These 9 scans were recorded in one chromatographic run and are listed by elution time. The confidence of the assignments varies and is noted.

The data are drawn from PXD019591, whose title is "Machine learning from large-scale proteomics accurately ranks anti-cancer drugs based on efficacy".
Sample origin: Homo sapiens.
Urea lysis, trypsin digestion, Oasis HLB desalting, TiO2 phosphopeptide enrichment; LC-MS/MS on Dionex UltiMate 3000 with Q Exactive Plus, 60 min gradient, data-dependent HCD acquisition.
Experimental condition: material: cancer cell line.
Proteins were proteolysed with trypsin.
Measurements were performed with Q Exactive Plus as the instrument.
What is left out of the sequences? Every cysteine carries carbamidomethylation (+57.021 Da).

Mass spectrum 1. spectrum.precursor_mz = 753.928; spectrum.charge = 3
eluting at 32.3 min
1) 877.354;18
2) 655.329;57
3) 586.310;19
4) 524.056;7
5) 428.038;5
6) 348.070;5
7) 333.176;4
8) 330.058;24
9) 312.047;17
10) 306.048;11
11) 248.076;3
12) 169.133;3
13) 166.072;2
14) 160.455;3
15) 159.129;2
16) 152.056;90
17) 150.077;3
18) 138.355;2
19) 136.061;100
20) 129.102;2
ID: no peptide assigned

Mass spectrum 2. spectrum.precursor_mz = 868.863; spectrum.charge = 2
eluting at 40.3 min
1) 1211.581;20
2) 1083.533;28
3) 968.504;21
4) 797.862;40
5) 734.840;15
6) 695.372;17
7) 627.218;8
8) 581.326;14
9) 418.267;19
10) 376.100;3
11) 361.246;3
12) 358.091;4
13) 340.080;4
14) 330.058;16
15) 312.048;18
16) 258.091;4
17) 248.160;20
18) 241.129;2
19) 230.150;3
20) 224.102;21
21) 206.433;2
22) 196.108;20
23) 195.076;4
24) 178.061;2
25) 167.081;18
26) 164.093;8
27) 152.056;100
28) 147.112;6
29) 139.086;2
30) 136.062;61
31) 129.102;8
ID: TS[Phospho]PCQDSSVNYGITK, good, 95% / T[Phospho]SPCQDSSVNYGITK, speculative, 5%
Interpreted peaks, assuming the first:
  1083.533 y10
  968.504 y9
  248.160 y2
  1211.581 y11
  418.267 y4
  695.372 y6
  734.840 y13^2
  581.326 y5
  129.102 y1-H2O
  147.112 y1
  230.150 y2-H2O
  361.246 y3

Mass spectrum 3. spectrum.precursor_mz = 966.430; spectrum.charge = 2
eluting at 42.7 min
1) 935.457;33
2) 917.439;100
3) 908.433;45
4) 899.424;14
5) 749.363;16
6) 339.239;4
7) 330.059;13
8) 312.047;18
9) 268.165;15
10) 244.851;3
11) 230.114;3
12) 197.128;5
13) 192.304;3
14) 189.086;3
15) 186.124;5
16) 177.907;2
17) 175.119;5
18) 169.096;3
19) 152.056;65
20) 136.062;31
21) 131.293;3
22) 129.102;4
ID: KGSSGNAS[Phospho]EVSVACLTER, speculative, 25% / KGS[Phospho]SGNASEVSVACLTER, speculative, 20% / KGSS[Phospho]GNASEVSVACLTER, speculative, 15% / none of these, tentative, 40%
Interpreted peaks, assuming the first:
  917.439 parent-H3PO4^2
  935.457 y8
  749.363 y6
  899.424 b10-H3PO4
  186.124 b2
  175.119 y1
  169.096 b2-NH3

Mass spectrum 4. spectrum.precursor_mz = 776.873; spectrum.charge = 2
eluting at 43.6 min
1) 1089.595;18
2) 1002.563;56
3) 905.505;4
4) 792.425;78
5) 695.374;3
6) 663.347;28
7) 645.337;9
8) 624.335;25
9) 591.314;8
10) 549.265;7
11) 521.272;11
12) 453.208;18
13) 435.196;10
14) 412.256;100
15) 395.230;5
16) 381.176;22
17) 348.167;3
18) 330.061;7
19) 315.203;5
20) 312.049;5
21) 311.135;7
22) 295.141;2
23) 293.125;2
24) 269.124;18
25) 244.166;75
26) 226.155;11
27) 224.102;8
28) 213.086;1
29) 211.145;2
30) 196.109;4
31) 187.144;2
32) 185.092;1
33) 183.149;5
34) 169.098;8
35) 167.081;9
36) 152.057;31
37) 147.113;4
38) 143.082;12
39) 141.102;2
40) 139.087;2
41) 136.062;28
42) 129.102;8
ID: AAGS[Phospho]PSPLPAPDPAPK, firm, 99%
Interpreted peaks:
  412.256 y4
  792.425 y8
  244.166 y2
  1002.563 y10
  663.347 b8-H3PO4
  624.335 y6
  381.176 int(PAPD)
  269.124 b4-H3PO4
  453.208 b6-H3PO4
  1089.595 y11
  143.082 b2
  226.155 y2-H2O
  167.081 int(PS-H2O)
  129.102 y1-H2O
  591.314 int(PLPAPD)
  169.098 int(PA)
  549.265 int(PAPDPA)
  183.149 int(PL-CO)
  395.230 y4-NH3
  315.203 y3
  147.113 y1
  905.505 y9
  695.374 y7
  211.145 int(PL)
  141.102 int(PA-CO)
  213.086 int(PD)
  185.092 int(PS)

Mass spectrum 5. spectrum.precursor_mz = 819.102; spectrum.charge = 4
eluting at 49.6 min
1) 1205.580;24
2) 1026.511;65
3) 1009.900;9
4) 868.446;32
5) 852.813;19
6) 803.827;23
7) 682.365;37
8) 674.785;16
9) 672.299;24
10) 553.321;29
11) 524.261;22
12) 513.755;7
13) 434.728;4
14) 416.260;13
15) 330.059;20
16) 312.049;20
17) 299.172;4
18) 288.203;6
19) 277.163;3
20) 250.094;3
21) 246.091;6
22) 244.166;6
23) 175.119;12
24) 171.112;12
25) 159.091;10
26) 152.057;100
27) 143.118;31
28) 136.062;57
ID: AVQQHQHGYDS[Phospho]DEEVDSELGTWEHQLR, good, 90%
Interpreted peaks:
  1026.511 y8
  682.365 y5
  868.446 y6
  143.118 a2
  553.321 y4
  803.827 b14-H3PO4^2
  852.813 b14^2
  674.785 b12-H3PO4^2
  416.260 y3
  171.112 b2
  175.119 y1
  159.091 immonium W
  513.755 y8^2
  288.203 y2
  434.728 y6^2
  299.172 b3
  277.163 y4^2

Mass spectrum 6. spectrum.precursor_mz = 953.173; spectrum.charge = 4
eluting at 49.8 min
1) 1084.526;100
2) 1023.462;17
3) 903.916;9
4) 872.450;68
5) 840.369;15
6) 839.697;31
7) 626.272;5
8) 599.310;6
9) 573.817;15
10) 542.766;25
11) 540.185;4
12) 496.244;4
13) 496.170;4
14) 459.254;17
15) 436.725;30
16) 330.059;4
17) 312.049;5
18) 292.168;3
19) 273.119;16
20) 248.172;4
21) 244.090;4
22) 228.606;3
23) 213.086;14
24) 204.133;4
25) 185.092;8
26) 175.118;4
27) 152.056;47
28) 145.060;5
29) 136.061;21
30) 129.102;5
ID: KYT[Phospho]LENKEEGSLSDTEADAVS[Phospho]GQLPDPTTNPSAGK, speculative, 10% / KYTLENKEEGSLS[Phospho]DTEADAVS[Phospho]GQLPDPTTNPSAGK, speculative, 10% / KYTLENKEEGS[Phospho]LSDTEADAVS[Phospho]GQLPDPTTNPSAGK, speculative, 10% / none of these, fair, 70%
Interpreted peaks, assuming the first:
  1084.526 y11
  872.450 y9
  436.725 y9^2
  542.766 y11^2
  459.254 y5
  213.086 int(PD)
  903.916 b16-H3PO4^2
  185.092 int(PS)
  599.310 y12^2
  129.102 y1-H2O
  145.060 int(GS)
  204.133 y2
  292.168 b2

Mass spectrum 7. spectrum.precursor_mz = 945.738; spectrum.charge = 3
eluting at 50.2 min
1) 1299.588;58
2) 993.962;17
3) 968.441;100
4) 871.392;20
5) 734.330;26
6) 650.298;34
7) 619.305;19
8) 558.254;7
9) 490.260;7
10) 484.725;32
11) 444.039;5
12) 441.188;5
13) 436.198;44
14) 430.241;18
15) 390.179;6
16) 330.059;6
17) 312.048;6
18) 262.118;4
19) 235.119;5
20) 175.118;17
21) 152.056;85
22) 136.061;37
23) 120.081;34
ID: AGFNYES[Phospho]PSKGGNFPSFPHDEVTDR, good, 85% / none of these, speculative, 15%
Interpreted peaks:
  968.441 y8
  1299.588 y11
  436.198 y7^2
  650.298 y11^2
  120.081 immonium F
  484.725 y8^2
  734.330 y6
  871.392 y7
  619.305 y5
  993.962 y18^2
  175.118 y1
  490.260 y4
  558.254 y9^2
  390.179 b4
  235.119 int(PH)
  262.118 int(FN)

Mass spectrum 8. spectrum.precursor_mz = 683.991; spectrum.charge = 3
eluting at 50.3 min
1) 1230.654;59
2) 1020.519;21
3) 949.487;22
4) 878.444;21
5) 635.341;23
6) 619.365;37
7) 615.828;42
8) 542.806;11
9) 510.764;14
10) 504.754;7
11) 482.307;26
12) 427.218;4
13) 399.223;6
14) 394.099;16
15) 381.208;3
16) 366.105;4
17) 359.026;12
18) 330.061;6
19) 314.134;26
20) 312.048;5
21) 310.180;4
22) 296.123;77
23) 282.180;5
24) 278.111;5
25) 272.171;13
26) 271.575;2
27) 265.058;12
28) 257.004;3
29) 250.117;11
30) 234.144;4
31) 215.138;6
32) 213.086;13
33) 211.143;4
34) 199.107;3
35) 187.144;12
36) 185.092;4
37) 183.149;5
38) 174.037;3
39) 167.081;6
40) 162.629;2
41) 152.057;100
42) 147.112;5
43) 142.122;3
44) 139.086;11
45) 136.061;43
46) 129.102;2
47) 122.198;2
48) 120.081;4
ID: S[Phospho]PEPDTLPLAAGSDHPLPR, good, 95%
Interpreted peaks:
  296.123 b3-H3PO4
  1230.654 y12
  615.828 y12^2
  619.365 y5
  482.307 y4
  314.134 int(PDT)
  949.487 y9
  878.444 y8
  1020.519 y10
  394.099 b3
  510.764 y10^2
  272.171 y2
  213.086 int(PD)
  187.144 int(TL-CO)
  265.058 b2
  215.138 int(TL)
  167.081 b2-H3PO4
  183.149 int(LP-CO)
  282.180 int(PLA)
  211.143 int(LP)
  366.105 a3
  185.092 int(PD-CO)
  427.218 int(PDTL)

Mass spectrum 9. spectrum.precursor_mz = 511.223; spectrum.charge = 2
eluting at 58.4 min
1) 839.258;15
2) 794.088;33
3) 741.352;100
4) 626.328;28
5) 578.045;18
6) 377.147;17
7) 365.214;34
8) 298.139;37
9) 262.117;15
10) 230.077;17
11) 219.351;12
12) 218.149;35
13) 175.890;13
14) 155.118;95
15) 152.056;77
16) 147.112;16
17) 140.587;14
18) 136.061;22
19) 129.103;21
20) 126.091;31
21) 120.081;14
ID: S[Phospho]LDNFFAK, firm, 99%
Interpreted peaks:
  741.352 y6
  298.139 b3-H3PO4
  218.149 y2
  365.214 y3
  626.328 y5
  129.103 y1-H2O
  147.112 y1
  120.081 immonium F